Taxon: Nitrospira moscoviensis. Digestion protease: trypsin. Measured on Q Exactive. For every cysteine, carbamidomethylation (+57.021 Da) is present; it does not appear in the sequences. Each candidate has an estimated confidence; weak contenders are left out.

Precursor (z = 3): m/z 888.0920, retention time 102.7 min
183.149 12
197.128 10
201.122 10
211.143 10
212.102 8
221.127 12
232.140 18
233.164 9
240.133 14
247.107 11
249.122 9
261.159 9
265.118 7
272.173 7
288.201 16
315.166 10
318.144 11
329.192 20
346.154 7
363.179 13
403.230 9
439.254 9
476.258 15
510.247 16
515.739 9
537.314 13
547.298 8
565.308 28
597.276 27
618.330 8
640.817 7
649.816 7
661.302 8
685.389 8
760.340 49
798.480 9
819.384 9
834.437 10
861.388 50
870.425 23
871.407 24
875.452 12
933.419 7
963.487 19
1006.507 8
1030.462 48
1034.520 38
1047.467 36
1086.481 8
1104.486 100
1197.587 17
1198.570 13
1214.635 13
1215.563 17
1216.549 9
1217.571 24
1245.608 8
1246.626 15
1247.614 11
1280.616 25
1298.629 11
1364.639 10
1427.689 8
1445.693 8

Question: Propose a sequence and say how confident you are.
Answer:
1) SLNIHPTAEAYTFLGWTYSFMGR	very strong

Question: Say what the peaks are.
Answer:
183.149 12 ?
197.128 10 ?
201.122 10 b(2)+
211.143 10 ?
212.102 8 ?
221.127 12 int(TF-CO)
232.140 18 y(2)+
233.164 9 int(FL-CO)
240.133 14 ?
247.107 11 int(YT-H2O)
249.122 9 int(TF)
261.159 9 int(FL)
265.118 7 int(YT)
272.173 7 ?
288.201 16 ?
315.166 10 b(3)+
318.144 11 ?
329.192 20 ?
346.154 7 y(3)-NH3+
363.179 13 y(3)+
403.230 9 ?
439.254 9 ?
476.258 15 ?
510.247 16 y(4)+
515.739 9 ?
537.314 13 a(5)+
547.298 8 b(5)-H2O+
565.308 28 b(5)+
597.276 27 y(5)+
618.330 8 ?
640.817 7 b(12)-H2O++
649.816 7 b(12)++
661.302 8 ?
685.389 8 ?
760.340 49 y(6)+
798.480 9 ?
819.384 9 ?
834.437 10 b(8)+
861.388 50 y(7)+
870.425 23 ?
871.407 24 ?
875.452 12 ?
933.419 7 ?
963.487 19 b(9)+
1006.507 8 ?
1030.462 48 ?
1034.520 38 b(10)+
1047.467 36 y(8)+
1086.481 8 y(9)-H2O+
1104.486 100 y(9)+
1197.587 17 b(11)+
1198.570 13 ?
1214.635 13 ?
1215.563 17 ?
1216.549 9 ?
1217.571 24 y(10)+
1245.608 8 ?
1246.626 15 ?
1247.614 11 ?
1280.616 25 b(12)-H2O+
1298.629 11 b(12)+
1364.639 10 y(11)+
1427.689 8 b(13)-H2O+
1445.693 8 b(13)+

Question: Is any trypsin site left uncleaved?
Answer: No missed cleavages.

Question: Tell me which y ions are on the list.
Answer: y2, y3, y4, y5, y6, y7, y8, y9, y10 and y11.

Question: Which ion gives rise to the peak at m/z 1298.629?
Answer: m/z 1298.629 is identified as b(12)+, representing the first 12 residues (SLNIHPTAEAYT), charge 1+.

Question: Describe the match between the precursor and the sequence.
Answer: Against the calculated m/z of 888.0968, the error is -5.4 ppm.